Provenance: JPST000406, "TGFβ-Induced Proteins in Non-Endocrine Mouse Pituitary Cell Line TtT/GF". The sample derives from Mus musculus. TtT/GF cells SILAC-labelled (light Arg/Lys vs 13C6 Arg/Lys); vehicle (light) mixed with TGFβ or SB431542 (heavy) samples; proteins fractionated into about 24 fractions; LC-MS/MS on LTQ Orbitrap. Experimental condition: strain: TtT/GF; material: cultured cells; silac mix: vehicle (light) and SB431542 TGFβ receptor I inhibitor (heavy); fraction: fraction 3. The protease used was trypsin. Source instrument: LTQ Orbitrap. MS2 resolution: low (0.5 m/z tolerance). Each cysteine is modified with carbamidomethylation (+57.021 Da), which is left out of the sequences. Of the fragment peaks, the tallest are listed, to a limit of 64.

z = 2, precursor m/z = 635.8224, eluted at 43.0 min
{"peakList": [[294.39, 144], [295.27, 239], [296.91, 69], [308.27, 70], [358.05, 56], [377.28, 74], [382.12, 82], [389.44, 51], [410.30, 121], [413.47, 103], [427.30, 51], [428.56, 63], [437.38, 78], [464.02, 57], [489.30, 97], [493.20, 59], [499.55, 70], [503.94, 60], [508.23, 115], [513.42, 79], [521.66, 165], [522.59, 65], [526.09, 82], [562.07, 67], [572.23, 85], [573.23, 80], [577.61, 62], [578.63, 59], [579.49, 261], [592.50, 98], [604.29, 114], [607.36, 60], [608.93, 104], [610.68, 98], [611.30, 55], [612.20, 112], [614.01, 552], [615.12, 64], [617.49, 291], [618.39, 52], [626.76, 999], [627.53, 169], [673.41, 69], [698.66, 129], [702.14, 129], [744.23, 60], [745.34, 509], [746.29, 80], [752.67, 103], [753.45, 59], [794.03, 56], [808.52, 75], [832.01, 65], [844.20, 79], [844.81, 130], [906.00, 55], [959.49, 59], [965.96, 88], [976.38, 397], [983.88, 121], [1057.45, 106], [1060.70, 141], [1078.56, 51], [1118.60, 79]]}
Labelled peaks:
  295.27 y2 +NR[+6.0201]
  410.30 y3 +D
  745.34 y6 +TAY
  959.49 y8 +DV
  1060.70 y9 +T
  579.49 y10++ +P
  427.30 b4
  698.66 b7 +VTA
  976.38 b9 +YD
  294.39 b3-H2O
  626.76 parent-H2O++
  746.29 y6 isotope
Sequence: LPTDVTAYDNR[+6.0201]
Conf.: almost certain, 99%
Mods: a heavy SILAC label on R11
Calculated monoisotopic mass: 1269.6297 Da
Cleavages seen: 8 of 10
Residues whose order the peaks leave open: T6-A7, N10-R11